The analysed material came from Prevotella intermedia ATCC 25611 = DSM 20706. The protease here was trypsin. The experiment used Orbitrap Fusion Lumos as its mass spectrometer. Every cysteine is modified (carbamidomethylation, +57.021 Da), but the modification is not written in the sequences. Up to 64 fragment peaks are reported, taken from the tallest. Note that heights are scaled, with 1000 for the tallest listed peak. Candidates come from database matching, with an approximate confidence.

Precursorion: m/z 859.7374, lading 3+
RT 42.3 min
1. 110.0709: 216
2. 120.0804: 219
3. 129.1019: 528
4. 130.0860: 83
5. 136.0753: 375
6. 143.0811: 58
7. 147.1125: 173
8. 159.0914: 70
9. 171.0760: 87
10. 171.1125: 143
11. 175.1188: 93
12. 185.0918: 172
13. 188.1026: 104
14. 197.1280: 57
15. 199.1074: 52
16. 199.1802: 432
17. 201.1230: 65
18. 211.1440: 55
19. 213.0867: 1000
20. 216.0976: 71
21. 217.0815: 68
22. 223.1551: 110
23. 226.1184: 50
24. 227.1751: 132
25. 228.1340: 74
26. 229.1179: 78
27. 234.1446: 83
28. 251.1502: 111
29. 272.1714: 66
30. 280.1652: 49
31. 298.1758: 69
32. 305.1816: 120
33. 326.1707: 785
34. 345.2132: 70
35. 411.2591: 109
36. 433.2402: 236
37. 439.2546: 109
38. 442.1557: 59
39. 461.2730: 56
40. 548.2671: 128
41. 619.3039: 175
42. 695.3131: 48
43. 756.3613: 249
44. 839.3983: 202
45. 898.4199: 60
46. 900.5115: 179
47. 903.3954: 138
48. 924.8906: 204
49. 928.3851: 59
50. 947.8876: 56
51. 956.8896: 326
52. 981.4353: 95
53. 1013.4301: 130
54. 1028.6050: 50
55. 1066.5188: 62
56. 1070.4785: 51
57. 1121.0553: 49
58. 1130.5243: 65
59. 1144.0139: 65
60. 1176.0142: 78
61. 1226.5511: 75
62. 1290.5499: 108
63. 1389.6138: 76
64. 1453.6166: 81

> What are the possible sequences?
#1 IIPDILGGSEEYCNIM[Oxidation]HADGAGTK (0.99)

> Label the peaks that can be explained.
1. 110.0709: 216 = immonium H
2. 120.0804: 219 = unknown
3. 129.1019: 528 = y1-18
4. 130.0860: 83 = y1-17
5. 136.0753: 375 = immonium Y
6. 143.0811: 58 = unknown
7. 147.1125: 173 = y1
8. 159.0914: 70 = unknown
9. 171.0760: 87 = unknown
10. 171.1125: 143 = unknown
11. 175.1188: 93 = unknown
12. 185.0918: 172 = unknown
13. 188.1026: 104 = unknown
14. 197.1280: 57 = unknown
15. 199.1074: 52 = unknown
16. 199.1802: 432 = a2
17. 201.1230: 65 = unknown
18. 211.1440: 55 = unknown
19. 213.0867: 1000 = unknown
20. 216.0976: 71 = unknown
21. 217.0815: 68 = unknown
22. 223.1551: 110 = unknown
23. 226.1184: 50 = unknown
24. 227.1751: 132 = b2
25. 228.1340: 74 = LGG internal
26. 229.1179: 78 = unknown
27. 234.1446: 83 = unknown
28. 251.1502: 111 = unknown
29. 272.1714: 66 = unknown
30. 280.1652: 49 = unknown
31. 298.1758: 69 = unknown
32. 305.1816: 120 = y3
33. 326.1707: 785 = IPD internal
34. 345.2132: 70 = unknown
35. 411.2591: 109 = a4
36. 433.2402: 236 = y5
37. 439.2546: 109 = b4
38. 442.1557: 59 = unknown
39. 461.2730: 56 = unknown
40. 548.2671: 128 = y6
41. 619.3039: 175 = y7
42. 695.3131: 48 = unknown
43. 756.3613: 249 = y8
44. 839.3983: 202 = y9-64
45. 898.4199: 60 = unknown
46. 900.5115: 179 = unknown
47. 903.3954: 138 = y9
48. 924.8906: 204 = y18-64^2
49. 928.3851: 59 = y17^2
50. 947.8876: 56 = y18-18^2
51. 956.8896: 326 = y18^2
52. 981.4353: 95 = y19-64^2
53. 1013.4301: 130 = y19^2
54. 1028.6050: 50 = unknown
55. 1066.5188: 62 = y11-64
56. 1070.4785: 51 = unknown
57. 1121.0553: 49 = unknown
58. 1130.5243: 65 = y11
59. 1144.0139: 65 = y22-64^2
60. 1176.0142: 78 = y22^2
61. 1226.5511: 75 = y12-64
62. 1290.5499: 108 = y12
63. 1389.6138: 76 = y13-64
64. 1453.6166: 81 = y13